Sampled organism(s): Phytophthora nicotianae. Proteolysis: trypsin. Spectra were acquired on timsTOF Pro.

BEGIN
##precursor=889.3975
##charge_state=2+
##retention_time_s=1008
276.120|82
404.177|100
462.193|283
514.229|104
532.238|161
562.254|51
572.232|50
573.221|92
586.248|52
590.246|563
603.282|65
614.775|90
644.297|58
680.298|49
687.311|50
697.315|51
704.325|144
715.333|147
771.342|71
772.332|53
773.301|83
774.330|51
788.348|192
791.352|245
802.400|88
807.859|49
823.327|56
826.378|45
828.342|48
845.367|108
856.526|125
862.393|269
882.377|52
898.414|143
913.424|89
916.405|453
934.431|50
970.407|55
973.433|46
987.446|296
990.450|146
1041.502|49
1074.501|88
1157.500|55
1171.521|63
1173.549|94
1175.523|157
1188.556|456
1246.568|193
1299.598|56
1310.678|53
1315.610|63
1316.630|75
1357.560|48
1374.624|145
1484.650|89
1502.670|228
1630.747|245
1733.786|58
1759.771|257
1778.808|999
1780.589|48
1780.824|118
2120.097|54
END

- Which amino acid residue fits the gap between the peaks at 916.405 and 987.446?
  The peaks are 71.041 apart, matching alanine (A) with residue mass 71.037.

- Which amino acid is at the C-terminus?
  Glutamate [E].

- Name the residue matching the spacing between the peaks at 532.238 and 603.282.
  The interval measures 71.044 and matches alanine (A), residue mass 71.037.

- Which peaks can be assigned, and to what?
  [(276.120, "y2"), (404.177, "y3"), (532.238, "y4"), (603.282, "y5"), (704.325, "y6"), (791.352, "y7"), (862.393, "y8"), (990.450, "y10"), (1188.556, "y12"), (1316.630, "y13"), (462.193, "b4"), (590.246, "b5"), (788.348, "b7"), (845.367, "b8"), (916.405, "b9"), (987.446, "b10"), (1175.523, "b12"), (1246.568, "b13"), (1374.624, "b14"), (1502.670, "b15"), (1630.747, "b16"), (514.229, "y4-18"), (586.248, "y5-17"), (774.330, "y7-17"), (973.433, "y10-17"), (1171.521, "y12-17"), (1299.598, "y13-17"), (572.232, "b5-18"), (573.221, "b5-17"), (828.342, "b8-17"), (970.407, "b10-17"), (1157.500, "b12-18"), (1484.650, "b15-18"), (562.254, "a5")]

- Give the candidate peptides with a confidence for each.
  QAMMQPTGAASTAQQQE 99%

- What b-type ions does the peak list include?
  b4, b5, b7, b8, b9, b10, b12, b13, b14, b15 and b16.

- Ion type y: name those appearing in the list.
  y2, y3, y4, y5, y6, y7, y8, y10, y12 and y13.